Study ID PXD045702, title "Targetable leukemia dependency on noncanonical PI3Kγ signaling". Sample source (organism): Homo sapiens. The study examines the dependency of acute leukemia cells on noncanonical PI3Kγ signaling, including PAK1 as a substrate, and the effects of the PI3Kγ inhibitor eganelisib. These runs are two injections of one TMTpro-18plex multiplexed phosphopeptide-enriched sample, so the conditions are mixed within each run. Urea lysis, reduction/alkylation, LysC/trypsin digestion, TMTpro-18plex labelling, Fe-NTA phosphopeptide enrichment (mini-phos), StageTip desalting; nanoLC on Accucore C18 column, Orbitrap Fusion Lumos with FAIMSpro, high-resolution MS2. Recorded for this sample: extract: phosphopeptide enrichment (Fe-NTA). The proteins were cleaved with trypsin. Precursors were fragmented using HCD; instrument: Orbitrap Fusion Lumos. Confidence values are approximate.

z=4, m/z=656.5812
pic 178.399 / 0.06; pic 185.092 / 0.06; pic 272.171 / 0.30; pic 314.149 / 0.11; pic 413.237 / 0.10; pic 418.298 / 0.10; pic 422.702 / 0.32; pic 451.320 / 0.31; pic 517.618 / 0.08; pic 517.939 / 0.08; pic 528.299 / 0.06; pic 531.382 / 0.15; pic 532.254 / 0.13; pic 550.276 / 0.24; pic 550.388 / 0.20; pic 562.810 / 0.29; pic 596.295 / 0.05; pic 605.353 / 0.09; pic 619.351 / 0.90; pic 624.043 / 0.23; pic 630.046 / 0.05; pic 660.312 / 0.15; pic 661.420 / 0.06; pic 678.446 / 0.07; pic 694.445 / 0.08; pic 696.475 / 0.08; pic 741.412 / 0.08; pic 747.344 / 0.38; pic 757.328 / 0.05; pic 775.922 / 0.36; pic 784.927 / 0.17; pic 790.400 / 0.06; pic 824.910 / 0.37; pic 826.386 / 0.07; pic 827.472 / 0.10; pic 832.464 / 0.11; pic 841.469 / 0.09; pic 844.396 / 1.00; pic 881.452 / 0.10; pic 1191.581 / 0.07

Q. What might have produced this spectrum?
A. [TMTpro]-ELTNRHS[Phospho]LPFSLPSQMEPR
Reliability: 0.95

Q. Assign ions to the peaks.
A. int PS = 185.092 | y2 = 272.171 | y7²⁺ = 422.702 | b6²⁺ = 528.299 | y4 = 532.254 | b7-H3PO4²⁺ = 562.810 | y10²⁺ = 596.295 | b8-H3PO4²⁺ = 619.351 | y5 = 660.312 | b10-H3PO4²⁺ = 741.412 | y6 = 747.344 | b11-H3PO4²⁺ = 784.927 | b10²⁺ = 790.400 | b11-H2O²⁺ = 824.910 | y7-H2O = 826.386 | b12-H3PO4²⁺ = 841.469 | y7 = 844.396 | b12-H2O²⁺ = 881.452 | y10 = 1191.581

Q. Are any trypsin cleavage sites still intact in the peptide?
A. 1, located after R5.

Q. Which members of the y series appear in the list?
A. y2, y4, y5, y6, y7 and y10.

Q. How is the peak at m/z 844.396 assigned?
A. For m/z 844.396, the assignment is y7: the last 7 residues (PSQMEPR), charge 1+.